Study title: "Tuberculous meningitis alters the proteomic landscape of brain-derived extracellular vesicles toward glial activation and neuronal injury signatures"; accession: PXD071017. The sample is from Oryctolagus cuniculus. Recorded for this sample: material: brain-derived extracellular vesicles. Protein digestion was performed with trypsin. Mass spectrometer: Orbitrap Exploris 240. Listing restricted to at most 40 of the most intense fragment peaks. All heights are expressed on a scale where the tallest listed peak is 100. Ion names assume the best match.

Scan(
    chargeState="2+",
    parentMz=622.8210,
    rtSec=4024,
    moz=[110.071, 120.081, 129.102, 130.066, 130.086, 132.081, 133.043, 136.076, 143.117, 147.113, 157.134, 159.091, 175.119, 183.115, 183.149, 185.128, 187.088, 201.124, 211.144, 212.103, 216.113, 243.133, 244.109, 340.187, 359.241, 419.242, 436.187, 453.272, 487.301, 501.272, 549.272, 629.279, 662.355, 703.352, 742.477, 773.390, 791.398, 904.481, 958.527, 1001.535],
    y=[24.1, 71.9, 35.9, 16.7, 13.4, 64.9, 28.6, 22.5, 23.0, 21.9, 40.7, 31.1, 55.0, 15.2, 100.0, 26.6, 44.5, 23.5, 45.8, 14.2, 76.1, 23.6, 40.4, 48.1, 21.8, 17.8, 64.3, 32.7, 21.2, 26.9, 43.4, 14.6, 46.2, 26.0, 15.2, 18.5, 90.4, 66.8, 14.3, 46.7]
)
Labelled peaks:
147.113 → y1
436.187 → y3
549.272 → y4
662.355 → y5
791.398 → y6
904.481 → y7
1001.535 → y8
501.272 → y8^2
244.109 → b2
129.102 → y1-H2O
130.086 → y1-NH3
773.390 → y6-H2O
216.113 → a2
340.187 → internal-PLE
453.272 → internal-PLEL
133.043 → immonium C(cam)
159.091 → immonium W
Peptide: GWPLELLC[Carbamidomethyl]EK
Confidence: leaning
Runners-up: GWPLELIC[Carbamidomethyl]EK [doubtful]
The I/L forms fit the peaks equally well.